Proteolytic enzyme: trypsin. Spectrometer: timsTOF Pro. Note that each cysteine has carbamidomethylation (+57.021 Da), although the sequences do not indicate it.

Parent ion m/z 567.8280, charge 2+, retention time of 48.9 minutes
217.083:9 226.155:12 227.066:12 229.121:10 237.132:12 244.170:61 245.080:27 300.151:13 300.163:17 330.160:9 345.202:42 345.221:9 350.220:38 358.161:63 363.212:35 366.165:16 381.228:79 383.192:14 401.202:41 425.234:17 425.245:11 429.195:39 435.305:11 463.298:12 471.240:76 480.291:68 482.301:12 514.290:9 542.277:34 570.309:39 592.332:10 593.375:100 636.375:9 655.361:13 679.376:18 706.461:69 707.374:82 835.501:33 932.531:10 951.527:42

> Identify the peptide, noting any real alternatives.
AIDEIIVHPK (99%)

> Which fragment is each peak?
593.375 [y5], 381.228 [y3], 471.240 [int IDEI], 706.461 [y6], 480.291 [y4], 358.161 [int IDE], 244.170 [y2], 401.202 [a4], 429.195 [b4], 350.220 [int IVH], 363.212 [y3-H2O], 542.277 [b5], 835.501 [y7], 655.361 [b6], 300.151 [b3], 463.298 [int IIVH], 237.132 [int VH], 226.155 [y2-H2O], 932.531 [y8-H2O], 345.221 [y6-NH3++]

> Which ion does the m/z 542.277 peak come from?
m/z 542.277, ion b5, the first 5 residues (AIDEI), charge 1+.

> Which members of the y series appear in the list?
y2, y3, y4, y5, y6 and y7.

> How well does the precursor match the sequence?
The calculated m/z is 567.8295, so the error is -2.7 ppm.

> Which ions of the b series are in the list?
b3, b4, b5 and b6.